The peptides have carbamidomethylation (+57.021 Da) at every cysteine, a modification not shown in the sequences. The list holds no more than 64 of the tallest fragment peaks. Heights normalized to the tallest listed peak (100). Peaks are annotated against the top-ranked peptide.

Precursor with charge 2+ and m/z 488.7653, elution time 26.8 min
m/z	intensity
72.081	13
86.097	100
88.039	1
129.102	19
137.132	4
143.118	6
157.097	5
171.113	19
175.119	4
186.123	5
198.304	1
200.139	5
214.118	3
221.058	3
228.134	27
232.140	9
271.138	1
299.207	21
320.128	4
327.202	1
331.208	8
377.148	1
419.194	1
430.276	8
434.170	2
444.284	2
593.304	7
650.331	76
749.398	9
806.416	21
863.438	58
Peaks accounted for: 86.097 = immonium L/I; 650.331 = y6+; 863.438 = y9+; 228.134 = b3+; 299.207 = a4+; 806.416 = y8+; 171.113 = b2+; 129.102 = internal GV-CO; 72.081 = immonium V; 232.140 = y2+; 749.398 = y7+; 331.208 = y3+; 430.276 = y4+; 593.304 = y5+; 143.118 = a2+; 200.139 = a3+; 157.097 = internal GV; 320.128 = internal VGM(diox); 175.119 = y1+; 214.118 = internal GGV; 221.058 = internal GM(diox); 327.202 = b4+; 377.148 = internal GVGM(diox); 271.138 = internal GGVG; 419.194 = internal VGM(diox)V
Plausible peptides: {"IGGVGM(diox)VVGR": "90%"}
Chemical formula: C40H73N13O13S
Calculated mass: 975.5172 Da
Precursor error: -1.1 ppm
Matched intensity: 96%
Bond coverage: 9 of 9
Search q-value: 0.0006
Source protein: D-3-phosphoglycerate dehydrogenase (SMACR_03452, A0A8S8ZXM4)
Location: 559-568
Organism: Sordaria macrospora
Neutral mass: 975.516 Da

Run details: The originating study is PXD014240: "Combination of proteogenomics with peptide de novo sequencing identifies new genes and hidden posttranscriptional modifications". The sample comes from Sordaria macrospora. The peptides come from proteins digested with trypsin.